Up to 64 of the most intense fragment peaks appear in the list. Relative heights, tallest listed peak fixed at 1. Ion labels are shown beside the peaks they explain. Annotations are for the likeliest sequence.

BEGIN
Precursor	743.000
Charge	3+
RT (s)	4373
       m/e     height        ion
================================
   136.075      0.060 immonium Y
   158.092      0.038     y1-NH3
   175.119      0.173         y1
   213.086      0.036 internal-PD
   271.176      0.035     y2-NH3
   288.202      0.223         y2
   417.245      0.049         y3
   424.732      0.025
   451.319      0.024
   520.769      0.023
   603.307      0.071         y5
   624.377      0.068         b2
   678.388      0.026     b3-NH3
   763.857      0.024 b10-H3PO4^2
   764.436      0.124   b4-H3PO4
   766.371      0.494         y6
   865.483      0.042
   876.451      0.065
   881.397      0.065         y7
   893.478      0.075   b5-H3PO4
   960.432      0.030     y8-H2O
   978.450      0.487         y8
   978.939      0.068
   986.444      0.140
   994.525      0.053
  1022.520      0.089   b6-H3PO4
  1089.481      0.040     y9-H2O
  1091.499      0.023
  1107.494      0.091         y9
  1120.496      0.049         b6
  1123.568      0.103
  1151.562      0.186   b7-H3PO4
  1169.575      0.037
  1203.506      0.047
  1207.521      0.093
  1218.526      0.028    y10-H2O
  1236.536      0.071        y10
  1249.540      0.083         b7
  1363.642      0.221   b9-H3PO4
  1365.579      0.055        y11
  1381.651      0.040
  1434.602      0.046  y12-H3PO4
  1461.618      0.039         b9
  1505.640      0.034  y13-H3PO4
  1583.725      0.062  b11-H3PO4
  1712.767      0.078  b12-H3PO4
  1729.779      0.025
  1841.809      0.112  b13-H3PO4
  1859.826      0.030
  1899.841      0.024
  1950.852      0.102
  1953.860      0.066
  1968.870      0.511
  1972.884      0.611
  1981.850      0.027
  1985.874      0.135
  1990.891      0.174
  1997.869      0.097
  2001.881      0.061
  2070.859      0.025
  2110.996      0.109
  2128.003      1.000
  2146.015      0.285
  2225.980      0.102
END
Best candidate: (tmtpro)-YRAS(ph)EEEPDYGEELR (almost certain, 99%)
Modified residues: a TMTpro tag on the N-terminus and phosphorylation on S4; Theoretical neutral mass: 2225.9803 Da; Bonds covered: 11 of 14; Protein: Secretogranin-1 (Chgb, O35314); Specificity: one end was not made by the enzyme

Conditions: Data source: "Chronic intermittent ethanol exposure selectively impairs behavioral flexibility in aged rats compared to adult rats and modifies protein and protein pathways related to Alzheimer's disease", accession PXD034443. Material from Rattus norvegicus was analysed. Sample details: material: hippocampus; time: aged (70 weeks old at start); extract: phosphopeptide enrichment; tmt mix: ethanol gavage and water gavage rats; fraction: 11. Enzyme: trypsin. The mass spectrometer was Q Exactive HF.